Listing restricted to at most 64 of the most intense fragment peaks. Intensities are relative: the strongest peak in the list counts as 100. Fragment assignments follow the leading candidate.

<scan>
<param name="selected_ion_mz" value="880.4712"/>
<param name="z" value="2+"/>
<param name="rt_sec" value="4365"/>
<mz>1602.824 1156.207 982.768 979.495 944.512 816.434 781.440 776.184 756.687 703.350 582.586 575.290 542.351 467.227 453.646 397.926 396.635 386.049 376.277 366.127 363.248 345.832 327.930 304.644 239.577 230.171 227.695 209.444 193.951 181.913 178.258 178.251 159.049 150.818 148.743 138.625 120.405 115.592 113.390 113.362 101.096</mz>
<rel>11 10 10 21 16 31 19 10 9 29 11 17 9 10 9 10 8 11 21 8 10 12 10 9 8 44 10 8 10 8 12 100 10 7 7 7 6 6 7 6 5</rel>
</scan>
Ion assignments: y1 = 376.28; y4 = 781.44; y5 = 944.51; b3 = 575.29; b4 = 703.35; b5 = 816.43; b6 = 979.50; cleaved tag = 230.17
Hits:
* [+229.1629]-SEEQLYQNYK[+229.1629] (0.99)
Modified residues: a TMT 6/10/11-plex tag on the N-terminus and a TMT 6/10/11-plex tag on K10; Chemical formula: C73[13C]8H124N16[15N]2O25; Calculated monoisotopic mass: 1758.9194 Da; Intensity explained: 34%; Bonds covered: 5 of 9; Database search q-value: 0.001; Protein match: Large ribosomal subunit protein uL1 (rplA, B8G1V1); Observed mass: 1758.928 Da; Cleavage: one end was not made by the enzyme; Residues whose order the peaks leave open: S1-E3, Q7-Y9

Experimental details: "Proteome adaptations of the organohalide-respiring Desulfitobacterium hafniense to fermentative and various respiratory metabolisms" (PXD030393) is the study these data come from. The sample analysed here came from Desulfitobacterium hafniense DCB-2. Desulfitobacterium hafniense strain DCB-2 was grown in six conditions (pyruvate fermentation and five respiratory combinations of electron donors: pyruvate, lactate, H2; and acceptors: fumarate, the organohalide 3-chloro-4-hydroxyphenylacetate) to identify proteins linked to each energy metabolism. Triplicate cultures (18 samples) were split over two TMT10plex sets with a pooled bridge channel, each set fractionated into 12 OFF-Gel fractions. Recorded for this sample: strain: DCB-2; material: cells; extract: OFF-Gel peptide fraction; fraction: 02. The protein sample was treated with trypsin for digestion. The mass spectrometer used was Orbitrap Fusion Lumos, with HCD as the fragmentation method.